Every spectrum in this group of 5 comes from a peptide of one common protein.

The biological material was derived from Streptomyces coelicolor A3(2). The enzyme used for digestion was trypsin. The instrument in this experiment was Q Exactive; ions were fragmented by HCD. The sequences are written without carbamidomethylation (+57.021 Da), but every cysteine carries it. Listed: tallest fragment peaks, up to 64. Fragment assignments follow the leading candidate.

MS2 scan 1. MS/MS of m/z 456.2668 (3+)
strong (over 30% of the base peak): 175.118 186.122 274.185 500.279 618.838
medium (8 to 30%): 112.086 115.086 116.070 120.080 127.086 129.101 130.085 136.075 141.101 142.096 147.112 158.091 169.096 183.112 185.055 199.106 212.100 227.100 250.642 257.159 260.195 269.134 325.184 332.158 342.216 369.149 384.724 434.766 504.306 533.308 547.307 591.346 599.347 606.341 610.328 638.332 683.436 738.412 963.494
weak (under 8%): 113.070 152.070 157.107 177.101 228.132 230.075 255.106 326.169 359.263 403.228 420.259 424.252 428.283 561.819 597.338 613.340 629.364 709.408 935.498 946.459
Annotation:
m/z 112.086: R-NH3 immonium
m/z 157.107: y_1-H2O
m/z 158.091: y_1-NH3
m/z 175.118: y_1
m/z 199.106: int PE-CO
m/z 227.100: int PE
m/z 228.132: b_2
m/z 230.075: int ND
m/z 250.642: y_4++
m/z 257.159: y_2-NH3
m/z 274.185: y_2
m/z 326.169: int VPE
m/z 342.216: y_8+++
m/z 384.724: b_6++
m/z 403.228: y_3
m/z 434.766: y_7++
m/z 500.279: y_4
m/z 504.306: y_8-NH3++
m/z 547.307: b_9++
m/z 561.819: y_9-NH3++
m/z 599.347: y_5
m/z 618.838: y_10-NH3++
Hits:
1. INDRIRVPEVR (confidence 99%)

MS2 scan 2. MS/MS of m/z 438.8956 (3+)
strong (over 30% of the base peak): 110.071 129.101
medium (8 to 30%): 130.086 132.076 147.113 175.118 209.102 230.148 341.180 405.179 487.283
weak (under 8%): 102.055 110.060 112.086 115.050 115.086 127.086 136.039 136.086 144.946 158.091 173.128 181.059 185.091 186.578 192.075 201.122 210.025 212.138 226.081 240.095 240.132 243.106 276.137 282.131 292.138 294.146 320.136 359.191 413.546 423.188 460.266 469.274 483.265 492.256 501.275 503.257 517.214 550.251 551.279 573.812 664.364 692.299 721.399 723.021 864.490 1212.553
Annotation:
m/z 102.055: E immonium
m/z 110.071: H immonium
m/z 129.101: y_1-H2O
m/z 130.086: y_1-NH3
m/z 147.113: y_1
m/z 226.081: b_2-NH3
m/z 230.148: y_2-CH4SO
m/z 243.106: b_2
m/z 276.137: y_2-H2O
m/z 294.146: y_2
m/z 359.191: y_3-CH4SO
m/z 405.179: y_3-H2O
m/z 423.188: y_3
m/z 469.274: y_8-CH4SO++
m/z 487.283: y_4-CH4SO
m/z 501.275: y_8++
m/z 551.279: y_4
m/z 664.364: y_5
m/z 864.490: y_7
Hits:
1. NQAHTVIKEM(ox)K (confidence 99%)

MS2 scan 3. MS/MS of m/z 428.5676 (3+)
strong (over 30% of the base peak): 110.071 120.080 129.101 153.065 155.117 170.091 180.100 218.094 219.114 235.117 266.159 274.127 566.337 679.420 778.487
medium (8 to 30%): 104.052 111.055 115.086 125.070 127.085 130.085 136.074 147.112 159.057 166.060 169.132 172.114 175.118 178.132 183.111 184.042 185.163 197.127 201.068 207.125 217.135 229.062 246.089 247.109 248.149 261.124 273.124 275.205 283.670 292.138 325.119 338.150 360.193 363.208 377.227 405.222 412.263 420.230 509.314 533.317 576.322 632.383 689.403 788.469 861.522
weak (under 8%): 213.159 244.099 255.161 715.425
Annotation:
m/z 104.052: M immonium
m/z 110.071: H immonium
m/z 129.101: y_1-H2O
m/z 130.085: y_1-NH3
m/z 147.112: y_1
m/z 218.094: a_2
m/z 229.062: b_2-NH3
m/z 246.089: b_2
m/z 255.161: y_4++
m/z 275.205: y_2
m/z 283.670: y_5++
m/z 292.138: int GPH
m/z 360.193: int IM(ox)V
m/z 363.208: int PHK
m/z 405.222: int LGPH
m/z 412.263: y_3
m/z 420.230: int GPHK
m/z 509.314: y_4
m/z 566.337: y_5
m/z 679.420: y_6
m/z 778.487: y_7
m/z 861.522: y_8-CH4SO
Hits:
1. NMIM(ox)VLGPHKK (confidence 99%)

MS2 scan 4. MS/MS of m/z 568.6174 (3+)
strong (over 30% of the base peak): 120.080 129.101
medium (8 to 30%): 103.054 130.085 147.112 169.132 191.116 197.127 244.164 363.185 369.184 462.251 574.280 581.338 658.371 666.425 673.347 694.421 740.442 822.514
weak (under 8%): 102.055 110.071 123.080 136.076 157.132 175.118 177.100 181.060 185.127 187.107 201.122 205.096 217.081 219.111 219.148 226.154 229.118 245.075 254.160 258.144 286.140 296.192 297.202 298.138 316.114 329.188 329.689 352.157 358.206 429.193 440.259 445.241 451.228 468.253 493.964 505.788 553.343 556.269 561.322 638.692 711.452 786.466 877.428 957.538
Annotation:
m/z 102.055: E immonium
m/z 120.080: F immonium
m/z 129.101: y_1-H2O
m/z 130.085: y_1-NH3
m/z 147.112: y_1
m/z 157.132: a_2
m/z 185.127: b_2
m/z 226.154: y_2-H2O
m/z 244.164: y_2
m/z 286.140: int DVA
m/z 316.114: int AED
m/z 358.206: y_3
m/z 429.193: b_4
m/z 445.241: y_4
m/z 556.269: y_5-H2O
m/z 574.280: y_5
m/z 673.347: y_6
m/z 877.428: y_8
Hits:
1. LAEDVADLGFVESNPK (confidence 99%)

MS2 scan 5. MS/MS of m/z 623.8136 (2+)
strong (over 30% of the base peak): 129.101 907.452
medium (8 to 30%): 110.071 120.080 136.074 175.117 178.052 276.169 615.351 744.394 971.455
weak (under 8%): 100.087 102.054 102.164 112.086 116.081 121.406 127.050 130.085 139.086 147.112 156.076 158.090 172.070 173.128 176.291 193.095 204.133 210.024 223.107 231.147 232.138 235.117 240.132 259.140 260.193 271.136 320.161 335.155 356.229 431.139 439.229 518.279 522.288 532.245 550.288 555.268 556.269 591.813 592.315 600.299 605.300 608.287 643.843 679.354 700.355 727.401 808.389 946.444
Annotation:
m/z 102.054: E immonium
m/z 112.086: R-NH3 immonium
m/z 120.080: F immonium
m/z 136.074: Y immonium
m/z 158.090: y_1-NH3
m/z 175.117: y_1
m/z 259.140: b_2-NH3
m/z 276.169: b_2
m/z 439.229: b_3
m/z 518.279: y_9-CH4SO++
m/z 550.288: y_9++
m/z 591.813: precursor-CH4SO++
m/z 592.315: y_5
m/z 615.351: y_6-CH4SO
m/z 679.354: y_6
m/z 744.394: y_7-CH4SO
m/z 808.389: y_7
m/z 907.452: y_8-CH4SO
m/z 971.455: y_8
Hits:
1. FKYESAM(ox)KAR (confidence 99%)

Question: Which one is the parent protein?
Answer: Translation initiation factor IF-3 (infC, O88060).

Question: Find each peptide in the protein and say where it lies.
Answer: INDRIRVPEVR (7-17), FKYESAMKAR (65-74), NQAHTVIKEMK (79-89), LAEDVADLGFVESNPK (140-155), NMIMVLGPHKK (160-170).

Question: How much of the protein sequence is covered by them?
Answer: 59/217 residues (27%).